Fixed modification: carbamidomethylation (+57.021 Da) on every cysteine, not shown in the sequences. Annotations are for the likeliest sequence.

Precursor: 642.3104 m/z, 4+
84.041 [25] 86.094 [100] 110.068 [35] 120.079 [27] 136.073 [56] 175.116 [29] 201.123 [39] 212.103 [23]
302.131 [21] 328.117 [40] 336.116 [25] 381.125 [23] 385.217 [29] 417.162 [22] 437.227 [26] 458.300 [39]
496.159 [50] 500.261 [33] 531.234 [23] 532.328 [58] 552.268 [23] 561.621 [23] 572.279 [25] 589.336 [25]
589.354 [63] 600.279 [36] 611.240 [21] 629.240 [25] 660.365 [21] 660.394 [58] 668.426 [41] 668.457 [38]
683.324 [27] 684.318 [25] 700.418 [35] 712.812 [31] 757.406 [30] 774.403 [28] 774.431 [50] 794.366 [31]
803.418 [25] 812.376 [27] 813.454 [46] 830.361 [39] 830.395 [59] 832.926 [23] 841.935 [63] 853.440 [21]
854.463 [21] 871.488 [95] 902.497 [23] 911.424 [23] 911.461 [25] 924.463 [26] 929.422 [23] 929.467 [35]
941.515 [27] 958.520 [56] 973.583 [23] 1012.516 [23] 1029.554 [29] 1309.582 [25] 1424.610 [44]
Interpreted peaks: y1 = 175.12; y4 = 532.33; y5 = 589.35; y6 = 660.39; y7 = 774.43; y8 = 871.49; y9 = 958.52; y10 = 1029.55; b5 = 600.28; b7 = 830.36; b8 = 929.42; b11 = 1309.58; b12 = 1424.61; b12(2+) = 712.81; y7-NH3 = 757.41; y8-NH3 = 854.46; y10-NH3 = 1012.52; y17-H2O(2+) = 924.46; b6-H2O = 683.32; b7-H2O = 812.38; b8-H2O = 911.42; int(CGY) = 381.13; imm(L/I) = 86.09; imm(F) = 120.08
Putative IDs:
1. EGLHYTEVCGYDIASPNAGPLFR: 0.99
PTMs: only the fixed ones
Elemental formula: C114H168N30O36S
Precursor error: +6.5 ppm
Share of listed intensity explained: 44%
Protein's organism: Homo sapiens
Neutral mass: 2565.212 Da
Residues whose order the peaks leave open: E1-Y5, T6-E7, C9-Y11, P20-F22

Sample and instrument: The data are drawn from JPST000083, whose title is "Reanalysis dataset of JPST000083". The sample under study is from Homo sapiens. Conditions of this sample: strain: 414C2 induced pluripotent stem cell line; material: cells. Digest: trypsin. The data come from TripleTOF 5600.